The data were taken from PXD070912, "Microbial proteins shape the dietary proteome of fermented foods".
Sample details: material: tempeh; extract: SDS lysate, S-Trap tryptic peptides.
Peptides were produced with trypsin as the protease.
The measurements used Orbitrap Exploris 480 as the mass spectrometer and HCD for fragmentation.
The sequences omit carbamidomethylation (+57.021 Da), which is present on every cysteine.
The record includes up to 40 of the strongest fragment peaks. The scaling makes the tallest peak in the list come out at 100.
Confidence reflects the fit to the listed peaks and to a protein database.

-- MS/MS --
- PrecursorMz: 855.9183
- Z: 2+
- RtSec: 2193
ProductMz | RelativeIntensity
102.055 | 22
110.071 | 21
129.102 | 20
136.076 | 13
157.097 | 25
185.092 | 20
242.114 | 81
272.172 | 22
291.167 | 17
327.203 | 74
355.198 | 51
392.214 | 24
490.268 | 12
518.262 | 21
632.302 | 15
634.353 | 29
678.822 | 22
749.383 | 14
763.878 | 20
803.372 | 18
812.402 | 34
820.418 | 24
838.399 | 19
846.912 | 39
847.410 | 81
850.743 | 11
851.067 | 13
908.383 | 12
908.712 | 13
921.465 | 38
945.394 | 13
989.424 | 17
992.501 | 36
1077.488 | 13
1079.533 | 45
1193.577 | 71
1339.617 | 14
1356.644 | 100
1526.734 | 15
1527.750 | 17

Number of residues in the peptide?
17 residues long.

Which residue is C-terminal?
K (lysine).

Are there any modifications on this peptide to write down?
No, nothing to report.

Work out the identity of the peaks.
129.102 [y1-18]; 136.076 [immonium Y]; 157.097 [a2]; 185.092 [b2]; 242.114 [b3]; 291.167 [y3]; 327.203 [a4]; 355.198 [b4]; 392.214 [y4]; 490.268 [a5]; 518.262 [b5]; 632.302 [b6]; 634.353 [y6]; 678.822 [y13^2]; 749.383 [y7]; 763.878 [y15^2]; 812.402 [y16^2]; 820.418 [y8]; 846.912 [precursor-18^2]; 847.410 [precursor-17^2]; 921.465 [y9]; 992.501 [y10]; 1077.488 [b11]; 1079.533 [y11]; 1193.577 [y12]; 1339.617 [y13-17]; 1356.644 [y13]; 1526.734 [y15]; 1527.750 [y15+i]

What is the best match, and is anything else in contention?
SPGIYNSATADNKTGSK, 99%

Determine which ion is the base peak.
Ion y13 is the peak at m/z 1356.644: the last 13 residues (YNSATADNKTGSK), charge 1+.

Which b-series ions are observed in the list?
b2, b3, b4, b5, b6 and b11.

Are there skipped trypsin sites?
Cleavage was missed after K13, for a total of 1.

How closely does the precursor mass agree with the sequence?
The m/z calculates to 855.9183, so the error is 0.0 ppm.